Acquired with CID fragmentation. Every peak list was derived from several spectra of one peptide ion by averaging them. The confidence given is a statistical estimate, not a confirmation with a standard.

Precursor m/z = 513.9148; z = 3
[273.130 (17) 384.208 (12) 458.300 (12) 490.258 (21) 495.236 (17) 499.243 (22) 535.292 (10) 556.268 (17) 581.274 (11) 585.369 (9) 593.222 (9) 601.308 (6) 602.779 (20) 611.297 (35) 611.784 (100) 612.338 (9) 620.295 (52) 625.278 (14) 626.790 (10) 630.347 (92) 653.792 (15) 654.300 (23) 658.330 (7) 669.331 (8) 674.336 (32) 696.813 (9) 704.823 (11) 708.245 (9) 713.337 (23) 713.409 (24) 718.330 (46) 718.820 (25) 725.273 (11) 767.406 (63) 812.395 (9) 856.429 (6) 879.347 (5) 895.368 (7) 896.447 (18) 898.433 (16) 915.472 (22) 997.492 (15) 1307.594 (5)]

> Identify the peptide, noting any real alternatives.
NWQNTEHDGLLGR
How sure: high

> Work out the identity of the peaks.
y11-NH3++ at 611.784 | y6 at 630.347 | y7 at 767.406 | y11++ at 620.295 | y11-H2O++ at 611.297 | y12++ at 713.337 | y9++ at 499.243 | y8 at 896.447 | a2 at 273.130 | y10++ at 556.268 | y9 at 997.492 | y7++ at 384.208 | y4 at 458.300 | y12-NH3++ at 704.823 | y6-H2O at 612.338

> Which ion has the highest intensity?
At m/z 611.784 the ion is y11-NH3++, which denotes the last 11 residues (QNTEHDGLLGR), charge 2+ after loss of ammonia.

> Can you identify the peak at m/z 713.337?
m/z 713.337: y12++, the last 12 residues (WQNTEHDGLLGR), charge 2+.

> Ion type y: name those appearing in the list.
y4, y6, y7, y8, y9, y10, y11 and y12.